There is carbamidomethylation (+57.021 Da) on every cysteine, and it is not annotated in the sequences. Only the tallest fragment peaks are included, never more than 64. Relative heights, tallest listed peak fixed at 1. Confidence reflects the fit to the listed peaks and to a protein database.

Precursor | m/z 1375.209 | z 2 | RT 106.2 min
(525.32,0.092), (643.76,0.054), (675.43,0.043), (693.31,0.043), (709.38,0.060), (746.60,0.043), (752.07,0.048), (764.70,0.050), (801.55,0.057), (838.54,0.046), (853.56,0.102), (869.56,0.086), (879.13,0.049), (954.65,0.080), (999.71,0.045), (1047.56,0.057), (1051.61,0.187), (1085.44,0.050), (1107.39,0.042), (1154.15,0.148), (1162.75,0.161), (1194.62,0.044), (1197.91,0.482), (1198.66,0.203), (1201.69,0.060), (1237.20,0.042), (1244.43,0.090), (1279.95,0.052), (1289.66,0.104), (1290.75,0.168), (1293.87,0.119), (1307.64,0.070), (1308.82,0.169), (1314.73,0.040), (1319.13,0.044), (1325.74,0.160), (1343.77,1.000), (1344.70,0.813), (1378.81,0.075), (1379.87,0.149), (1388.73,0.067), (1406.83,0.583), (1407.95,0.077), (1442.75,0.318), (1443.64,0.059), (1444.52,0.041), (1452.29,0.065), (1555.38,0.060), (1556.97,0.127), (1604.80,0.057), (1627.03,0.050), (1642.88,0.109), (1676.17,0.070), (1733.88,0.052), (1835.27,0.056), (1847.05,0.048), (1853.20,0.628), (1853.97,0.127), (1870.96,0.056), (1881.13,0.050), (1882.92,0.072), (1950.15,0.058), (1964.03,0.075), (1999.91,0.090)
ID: LLEPHCFPLSLVPTEFCPSPPALK (confident)
Molecular formula: C128H197N29O34S2
Calculated mass: 2748.4019 Da
Matched intensity: 62%
Neutral mass: 2748.403 Da
Order not fixed by the main ion series: L1-E3, P4-C6, P8-L9, P13-T14, P18-S19, P20-K24
What each peak is:
- y5, 525.32
- y7, 709.38
- y8 or a7, 869.56
- b10, 1194.62
- y21 2+, 1197.91
- b11-H2O, 1289.66
- b11-NH3, 1290.75
- b11, 1307.64
- y12-H2O, 1325.74
- y12, 1343.77
- y12 M+1, 1344.70
- a12, 1378.81
- b12-H2O, 1388.73
- b12, 1406.83
- b12 M+1, 1407.95
- y13, 1442.75
- y13 M+1, 1443.64
- b14, 1604.80
- y15, 1642.88
- b15, 1733.88
- y17, 1853.20
- b16, 1881.13
- y18, 1999.91

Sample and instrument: Biological source: Homo sapiens. Plasma proteomics of human participants challenged with wild-type toxigenic or toxin-negative Salmonella Typhi, compared with uninfected baseline samples. The study asks which host proteins are released in response to typhoid toxin during bacteraemia. Sample conditions: material: blood plasma, immunodepleted of 14 abundant proteins. The proteins were cleaved with trypsin. Fragmentation: CID; instrument: LTQ Orbitrap Elite. MS2 resolution: low (0.5 m/z tolerance).